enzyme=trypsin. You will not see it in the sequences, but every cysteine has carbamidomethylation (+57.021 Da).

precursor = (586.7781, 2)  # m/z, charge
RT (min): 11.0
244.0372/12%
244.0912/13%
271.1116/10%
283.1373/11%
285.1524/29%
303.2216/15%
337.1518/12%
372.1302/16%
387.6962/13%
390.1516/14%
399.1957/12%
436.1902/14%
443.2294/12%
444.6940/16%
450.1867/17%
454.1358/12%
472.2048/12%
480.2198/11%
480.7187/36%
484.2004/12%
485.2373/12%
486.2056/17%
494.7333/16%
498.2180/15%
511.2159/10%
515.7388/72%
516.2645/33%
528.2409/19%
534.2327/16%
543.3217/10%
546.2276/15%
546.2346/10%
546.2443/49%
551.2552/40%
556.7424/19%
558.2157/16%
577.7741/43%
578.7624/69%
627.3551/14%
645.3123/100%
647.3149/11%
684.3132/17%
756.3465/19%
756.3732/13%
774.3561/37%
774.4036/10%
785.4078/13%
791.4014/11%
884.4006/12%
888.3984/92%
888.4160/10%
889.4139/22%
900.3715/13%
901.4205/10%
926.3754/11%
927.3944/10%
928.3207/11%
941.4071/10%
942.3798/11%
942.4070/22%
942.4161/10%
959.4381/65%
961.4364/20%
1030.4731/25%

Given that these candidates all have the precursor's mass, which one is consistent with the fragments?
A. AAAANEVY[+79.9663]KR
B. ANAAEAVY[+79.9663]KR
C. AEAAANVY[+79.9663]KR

Best fit: A

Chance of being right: 99%
Peak assignments:
- 645.3123: y4
- 888.3984: y6
- 515.7388: y8++
- 959.4381: y7
- 546.2443: y3
- 577.7741: p-H2O++
- 551.2552: y9++
- 774.3561: y5
- 285.1524: b4
- 1030.4731: y8
- 942.4070: y7-NH3
- 756.3465: y5-H2O
- 528.2409: b6
- 372.1302: Y[+79.9663]K internal
- 436.1902: y6-NH3++
- 244.0912: NE internal
- 399.1957: b5
- 480.2198: y7++
- 511.2159: b6-NH3